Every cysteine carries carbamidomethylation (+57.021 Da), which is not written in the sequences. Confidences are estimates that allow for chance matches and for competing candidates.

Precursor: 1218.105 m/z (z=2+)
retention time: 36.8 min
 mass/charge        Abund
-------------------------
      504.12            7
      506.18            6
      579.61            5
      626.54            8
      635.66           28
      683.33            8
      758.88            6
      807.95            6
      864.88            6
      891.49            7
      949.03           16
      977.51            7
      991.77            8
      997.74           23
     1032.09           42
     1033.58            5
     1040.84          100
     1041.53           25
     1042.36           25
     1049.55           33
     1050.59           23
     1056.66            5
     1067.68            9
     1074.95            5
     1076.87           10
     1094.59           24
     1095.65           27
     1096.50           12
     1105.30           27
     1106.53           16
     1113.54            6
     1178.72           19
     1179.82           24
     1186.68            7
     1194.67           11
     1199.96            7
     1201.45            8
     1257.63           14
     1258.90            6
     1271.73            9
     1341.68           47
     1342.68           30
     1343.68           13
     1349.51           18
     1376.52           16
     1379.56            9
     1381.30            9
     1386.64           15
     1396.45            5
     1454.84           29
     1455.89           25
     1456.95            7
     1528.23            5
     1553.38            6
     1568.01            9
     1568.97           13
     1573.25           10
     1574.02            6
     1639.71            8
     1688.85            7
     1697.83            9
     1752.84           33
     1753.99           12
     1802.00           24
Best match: LIEPTEGQIIYEGEDIMTLDR 0.99
Mods: none; Formula: C106H171N25O38S; Calculated mass: 2434.1938 Da; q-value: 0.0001; From protein: ABC transporter ATP-binding protein (B2M23_13695, A0A1H0VS15); Residues: 69-89
Interpreted peaks: 504.12 -> y4 | 1049.55 -> y9 | 1178.72 -> y10 | 1341.68 -> y11 | 1454.84 -> y12 | 1568.01 -> y13 | 1752.84 -> y15 | 1040.84 -> y18²⁺ | 1105.30 -> y19²⁺ | 683.33 -> b6 | 1094.59 -> b10 | 1257.63 -> b11 | 1386.64 -> b12 | 1050.59 -> y9 M+1 | 1342.68 -> y11 M+1 | 1455.89 -> y12 M+1 | 1753.99 -> y15 M+1

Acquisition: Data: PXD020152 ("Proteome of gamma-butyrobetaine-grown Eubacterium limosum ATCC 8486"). This one is from Eubacterium limosum. Experimental condition: strain: ATCC 8486; genome: CP019962.1; material: cells; treatment: gamma-butyrobetaine as growth substrate; dose: 50 mM; medium: defined anaerobic low salt medium. Proteins were cut into peptides with trypsin. The instrument in this experiment was Orbitrap Fusion. Fragment m/z values are accurate only to about 0.5.